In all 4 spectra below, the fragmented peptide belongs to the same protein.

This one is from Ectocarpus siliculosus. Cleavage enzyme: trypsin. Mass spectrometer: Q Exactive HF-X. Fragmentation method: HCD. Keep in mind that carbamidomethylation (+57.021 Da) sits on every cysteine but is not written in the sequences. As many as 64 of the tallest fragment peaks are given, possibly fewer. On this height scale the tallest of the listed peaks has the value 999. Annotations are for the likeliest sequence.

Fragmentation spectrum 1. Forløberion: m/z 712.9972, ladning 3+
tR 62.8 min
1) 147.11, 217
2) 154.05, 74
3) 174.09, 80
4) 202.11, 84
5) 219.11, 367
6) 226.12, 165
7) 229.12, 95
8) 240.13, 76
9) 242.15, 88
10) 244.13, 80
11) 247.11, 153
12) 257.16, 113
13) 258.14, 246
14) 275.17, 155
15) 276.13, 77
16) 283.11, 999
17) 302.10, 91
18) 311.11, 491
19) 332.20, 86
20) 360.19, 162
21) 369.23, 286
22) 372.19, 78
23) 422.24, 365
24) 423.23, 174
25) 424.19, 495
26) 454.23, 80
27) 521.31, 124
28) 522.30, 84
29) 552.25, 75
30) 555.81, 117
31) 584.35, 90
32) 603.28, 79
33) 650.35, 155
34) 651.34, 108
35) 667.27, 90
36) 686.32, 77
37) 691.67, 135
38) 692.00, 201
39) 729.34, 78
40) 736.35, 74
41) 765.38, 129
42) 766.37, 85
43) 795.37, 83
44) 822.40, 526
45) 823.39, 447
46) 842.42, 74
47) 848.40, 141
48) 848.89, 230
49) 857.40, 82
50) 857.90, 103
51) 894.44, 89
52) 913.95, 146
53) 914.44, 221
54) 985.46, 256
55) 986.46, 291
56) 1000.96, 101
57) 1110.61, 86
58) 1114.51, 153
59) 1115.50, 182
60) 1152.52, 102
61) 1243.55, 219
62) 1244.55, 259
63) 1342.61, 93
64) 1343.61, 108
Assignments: 147.11 y1 | 229.12 int. VE | 242.15 int. IQ | 244.13 int. DK | 247.11 b2-CH4SO | 257.16 y2-H2O | 258.14 y2-NH3 | 275.17 y2 | 283.11 a2 | 302.10 int. GDE | 311.11 b2 | 360.19 b3-CH4SO | 372.19 int. QDK | 422.24 y3 | 424.19 b3 | 521.31 y4 | 552.25 b4 | 603.28 b5-CH4SO | 650.35 y5 | 667.27 b5 | 691.67 precursor-CH4SO 3+ | 692.00 precursor-CH4SO 3+ iso1 | 765.38 y6 | 795.37 b6 | 822.40 y7 | 848.40 y14-H2O 2+ | 848.89 y14-NH3 2+ | 857.40 y14 2+ | 857.90 y14 2+ iso1 | 894.44 b7 | 913.95 y15 2+ | 914.44 y15 2+ iso1 | 985.46 y8 | 1114.51 y9 | 1152.52 b9 | 1243.55 y10 | 1244.55 y10 iso1 | 1342.61 y11 | 1343.61 y11 iso1
Plausible peptides:
1. M[Oxidation]YIQDKVEEYGDEVFQK | very high

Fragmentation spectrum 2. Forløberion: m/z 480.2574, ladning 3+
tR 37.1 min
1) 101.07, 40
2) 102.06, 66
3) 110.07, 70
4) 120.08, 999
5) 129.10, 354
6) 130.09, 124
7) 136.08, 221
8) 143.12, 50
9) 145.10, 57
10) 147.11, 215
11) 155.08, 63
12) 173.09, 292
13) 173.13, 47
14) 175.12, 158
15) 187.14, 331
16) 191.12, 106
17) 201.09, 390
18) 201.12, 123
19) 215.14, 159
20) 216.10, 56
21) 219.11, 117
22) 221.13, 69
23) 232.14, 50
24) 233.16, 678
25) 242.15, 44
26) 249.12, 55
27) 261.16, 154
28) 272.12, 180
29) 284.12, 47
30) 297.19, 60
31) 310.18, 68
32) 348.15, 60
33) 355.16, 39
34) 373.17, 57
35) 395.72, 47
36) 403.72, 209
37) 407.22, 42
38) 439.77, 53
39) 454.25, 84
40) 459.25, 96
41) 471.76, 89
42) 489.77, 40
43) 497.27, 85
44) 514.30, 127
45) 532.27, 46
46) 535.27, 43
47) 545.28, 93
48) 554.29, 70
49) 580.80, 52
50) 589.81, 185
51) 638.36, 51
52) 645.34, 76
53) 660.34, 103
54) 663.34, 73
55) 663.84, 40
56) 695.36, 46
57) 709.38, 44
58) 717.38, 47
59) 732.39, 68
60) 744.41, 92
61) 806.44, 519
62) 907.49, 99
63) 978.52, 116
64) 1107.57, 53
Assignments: 102.06 Imm-E | 120.08 Imm-F | 129.10 y1-H2O | 130.09 y1-NH3 | 136.08 Imm-Y | 145.10 int. AT-CO | 147.11 y1 | 155.08 int. AT-H2O | 173.09 int. AT | 191.12 int. FA-CO | 201.09 int. AE | 219.11 int. FA | 233.16 a2 | 261.16 b2 | 272.12 int. AEA | 297.19 int. PAK | 310.18 y2 | 348.15 int. FAE | 373.17 int. AEAT | 403.72 y7 2+ | 454.25 y8 2+ | 489.77 y9 2+ | 497.27 int. PAKEA | 532.27 b5 | 545.28 y10-H2O 2+ | 554.29 y10 2+ | 580.80 y11-H2O 2+ | 589.81 y11 2+ | 638.36 y5 | 660.34 int. PAKEAY | 663.34 y12 2+ | 709.38 y6 | 806.44 y7 | 907.49 y8 | 978.52 y9 | 1107.57 y10
Plausible peptides:
1. LFAEATPAKEAYK | very high

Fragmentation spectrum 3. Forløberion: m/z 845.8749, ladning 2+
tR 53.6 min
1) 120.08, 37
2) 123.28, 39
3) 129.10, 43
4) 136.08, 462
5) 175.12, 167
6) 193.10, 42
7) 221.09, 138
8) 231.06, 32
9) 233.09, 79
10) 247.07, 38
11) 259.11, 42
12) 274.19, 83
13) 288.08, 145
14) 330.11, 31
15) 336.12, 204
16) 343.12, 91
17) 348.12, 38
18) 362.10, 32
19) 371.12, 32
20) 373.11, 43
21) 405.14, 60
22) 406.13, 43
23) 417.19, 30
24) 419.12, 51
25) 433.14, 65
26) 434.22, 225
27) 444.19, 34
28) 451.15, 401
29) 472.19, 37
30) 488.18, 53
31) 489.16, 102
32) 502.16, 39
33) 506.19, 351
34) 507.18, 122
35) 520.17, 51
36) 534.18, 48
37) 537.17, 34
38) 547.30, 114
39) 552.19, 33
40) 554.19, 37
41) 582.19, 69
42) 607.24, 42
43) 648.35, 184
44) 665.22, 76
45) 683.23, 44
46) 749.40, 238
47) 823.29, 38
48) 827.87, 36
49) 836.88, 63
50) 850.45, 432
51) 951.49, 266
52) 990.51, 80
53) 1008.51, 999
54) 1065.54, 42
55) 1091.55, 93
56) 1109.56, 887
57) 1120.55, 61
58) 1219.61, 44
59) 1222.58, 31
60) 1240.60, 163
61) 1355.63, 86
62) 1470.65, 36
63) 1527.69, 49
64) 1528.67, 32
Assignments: 136.08 Imm-Y | 175.12 y1 | 193.10 a2 | 221.09 b2 | 231.06 int. DD | 233.09 int. MT | 247.07 int. DM | 274.19 y2 | 288.08 int. GDD | 330.11 int. DMT-H2O | 336.12 b3 | 348.12 int. DMT | 362.10 int. DDM | 417.19 y3-NH3 | 419.12 int. GDDM | 433.14 b4-H2O | 434.22 y3 | 451.15 b4 | 547.30 y4 | 554.19 a5 | 582.19 b5 | 648.35 y5 | 665.22 b6-H2O | 683.23 b6 | 749.40 y6 | 823.29 b8-H2O | 836.88 precursor-H2O 2+ | 850.45 y7 | 951.49 y8 | 990.51 y9-H2O | 1008.51 y9 | 1091.55 y10-H2O | 1109.56 y10 | 1222.58 y11-H2O | 1240.60 y11 | 1355.63 y12 | 1470.65 y13 | 1527.69 y14
Plausible peptides:
1. YGDDMTGTTTTLCVR | very high

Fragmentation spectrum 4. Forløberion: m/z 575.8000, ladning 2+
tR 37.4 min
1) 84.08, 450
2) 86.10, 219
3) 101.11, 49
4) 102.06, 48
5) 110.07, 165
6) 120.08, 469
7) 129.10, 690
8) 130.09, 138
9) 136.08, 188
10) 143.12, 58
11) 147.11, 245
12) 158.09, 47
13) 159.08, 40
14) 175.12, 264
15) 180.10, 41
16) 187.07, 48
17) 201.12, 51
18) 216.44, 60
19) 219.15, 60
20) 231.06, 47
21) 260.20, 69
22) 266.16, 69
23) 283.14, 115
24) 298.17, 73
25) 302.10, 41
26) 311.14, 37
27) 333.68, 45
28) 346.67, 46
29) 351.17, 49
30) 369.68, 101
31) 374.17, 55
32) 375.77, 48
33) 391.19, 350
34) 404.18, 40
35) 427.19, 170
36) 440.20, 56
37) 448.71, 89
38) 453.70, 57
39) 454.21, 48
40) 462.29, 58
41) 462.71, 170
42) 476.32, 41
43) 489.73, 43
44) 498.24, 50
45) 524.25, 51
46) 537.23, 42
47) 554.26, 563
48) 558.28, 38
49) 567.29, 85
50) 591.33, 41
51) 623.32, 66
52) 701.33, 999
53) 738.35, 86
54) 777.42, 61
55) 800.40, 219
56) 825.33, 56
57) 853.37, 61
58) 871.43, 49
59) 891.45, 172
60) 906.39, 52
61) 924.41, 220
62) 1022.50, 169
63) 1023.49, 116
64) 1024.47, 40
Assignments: 84.08 Imm-K-NH3 | 86.10 Imm-L/I | 101.11 a1 | 102.06 Imm-E | 129.10 y1-H2O | 130.09 y1-NH3 | 147.11 y1 | 260.20 y2 | 462.29 y4 | 567.29 precursor-NH3 2+ | 591.33 y5 | 777.42 y6 | 891.45 y7 | 1022.50 y8
Plausible peptides:
1. KMNWETTLK | very high
Likely interfering peptide: HKEEVDDAVFYSER, charge 3, m/z 575.27; its peaks: 175.12 y1 | 266.16 b2 | 391.19 y3 | 524.25 b4 | 554.26 y4 | 623.32 b5 | 701.33 y5 | 800.40 y6 | 853.37 b7 | 871.43 y7 | 924.41 b8

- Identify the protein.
  ferredoxin--NADP(+) reductase (Esi_0112_0005, D8LCX8).

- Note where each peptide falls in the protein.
  YGDDMTGTTTTLCVR (168-182), LFAEATPAKEAYK (255-267), MYIQDKVEEYGDEVFQK (317-333), KMNWETTLK (364-372).

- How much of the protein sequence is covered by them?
  54 of 414 residues covered (13%).